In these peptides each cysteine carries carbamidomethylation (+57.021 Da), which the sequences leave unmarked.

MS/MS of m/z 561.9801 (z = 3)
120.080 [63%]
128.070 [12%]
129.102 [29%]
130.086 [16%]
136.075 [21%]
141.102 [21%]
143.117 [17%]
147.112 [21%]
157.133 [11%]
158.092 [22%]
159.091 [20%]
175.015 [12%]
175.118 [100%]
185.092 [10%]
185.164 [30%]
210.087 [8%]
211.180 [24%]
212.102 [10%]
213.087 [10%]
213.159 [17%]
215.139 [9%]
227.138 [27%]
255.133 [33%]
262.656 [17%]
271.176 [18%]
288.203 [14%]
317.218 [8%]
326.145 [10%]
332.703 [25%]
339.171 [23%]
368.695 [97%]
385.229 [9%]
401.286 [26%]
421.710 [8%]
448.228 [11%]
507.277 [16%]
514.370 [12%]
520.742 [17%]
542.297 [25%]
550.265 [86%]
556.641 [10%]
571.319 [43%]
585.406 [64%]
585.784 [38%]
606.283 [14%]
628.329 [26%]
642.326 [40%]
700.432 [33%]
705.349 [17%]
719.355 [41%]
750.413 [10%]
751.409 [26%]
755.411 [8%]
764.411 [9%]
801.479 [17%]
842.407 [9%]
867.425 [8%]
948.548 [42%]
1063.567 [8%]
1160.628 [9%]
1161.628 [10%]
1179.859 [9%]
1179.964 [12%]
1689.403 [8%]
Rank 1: [Delta:H(2)C(2)]-RGQRPDFTDAIILR
ID confidence: 0.85
Theoretical neutral mass: 1682.9216 Da; Intensity explained: 56%; Cleavages seen: 11 of 13; From protein: Developmentally-regulated GTP-binding protein 2 (DRG2, P55039); Location: 297-310
Interpreted peaks: 120.080 imm F, 158.092 y1-NH3+, 175.118 y1+, 185.092 internal-PD-CO, 213.087 internal-PD, 262.656 b4++, 271.176 y2-NH3+, 288.203 y2+, 368.695 b6++, 401.286 y3+, 507.277 b4-NH3+, 514.370 y4+, 550.265 b9++, 585.406 y5+, 585.784 b10++, 642.326 b11++, 700.432 y6+, 719.355 b6-NH3+, 751.409 y13++, 755.411 b13++, 801.479 y7+, 948.548 y8+, 1063.567 y9+, 1160.628 y10+, 1161.628 y10+ 13C

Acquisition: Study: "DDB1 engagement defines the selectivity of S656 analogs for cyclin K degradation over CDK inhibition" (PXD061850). The sample was sourced from Homo sapiens. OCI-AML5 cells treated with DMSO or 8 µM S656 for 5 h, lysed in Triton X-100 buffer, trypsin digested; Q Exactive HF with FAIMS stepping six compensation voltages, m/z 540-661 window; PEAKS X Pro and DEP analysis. The sample: strain: OCI-AML5; material: cells. Protease: trypsin. Acquisition details: instrument Q Exactive HF, fragmentation HCD.